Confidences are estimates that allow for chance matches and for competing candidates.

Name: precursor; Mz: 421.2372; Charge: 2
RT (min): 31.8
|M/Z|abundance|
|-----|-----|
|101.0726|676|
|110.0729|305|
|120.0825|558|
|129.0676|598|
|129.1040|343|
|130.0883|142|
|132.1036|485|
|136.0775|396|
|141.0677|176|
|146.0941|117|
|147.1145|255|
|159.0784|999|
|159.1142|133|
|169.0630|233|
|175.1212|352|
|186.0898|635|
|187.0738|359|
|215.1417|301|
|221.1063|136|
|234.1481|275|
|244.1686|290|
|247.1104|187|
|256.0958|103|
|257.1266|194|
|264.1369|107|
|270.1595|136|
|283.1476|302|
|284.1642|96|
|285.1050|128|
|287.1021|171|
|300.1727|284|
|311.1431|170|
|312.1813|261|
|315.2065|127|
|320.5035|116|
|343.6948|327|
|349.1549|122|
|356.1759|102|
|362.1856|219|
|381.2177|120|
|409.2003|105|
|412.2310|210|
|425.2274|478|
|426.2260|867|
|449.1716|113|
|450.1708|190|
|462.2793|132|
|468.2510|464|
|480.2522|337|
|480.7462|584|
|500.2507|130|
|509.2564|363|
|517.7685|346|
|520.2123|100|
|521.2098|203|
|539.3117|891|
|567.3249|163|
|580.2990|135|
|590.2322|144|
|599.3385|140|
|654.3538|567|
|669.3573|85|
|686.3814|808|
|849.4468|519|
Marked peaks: 147.1145 [y1], 244.1686 [y2], 315.2065 [y3], 462.2793 [y4], 599.3385 [y5], 300.1727 [y5++], 264.1369 [b4++], 129.1040 [y1-H2O], 130.0883 [y1-NH3], 362.1856 [b3-H2O], 509.2564 [b4-H2O], 580.2990 [b5-H2O], 215.1417 [a2], 412.2310 [precursor-H2O++], 110.0729 [imm. H], 120.0825 [imm. F]
Best hit: EIHFAPK
Est. probability: 0.99
Chemical formula: C40H60N10O10 | Monoisotopic mass: 840.4494 Da | Mass error: +12.4 ppm | Neutral mass: 840.460 Da | Order not shown by the fragments: E1-I2

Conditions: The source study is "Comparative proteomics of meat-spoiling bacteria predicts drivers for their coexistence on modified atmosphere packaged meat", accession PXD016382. Experimental condition: material: bacterial cells; medium: meat simulation medium; time: exponential growth phase. The digest was prepared with trypsin. MS instrument: Q Exactive HF-X | fragmentation: HCD.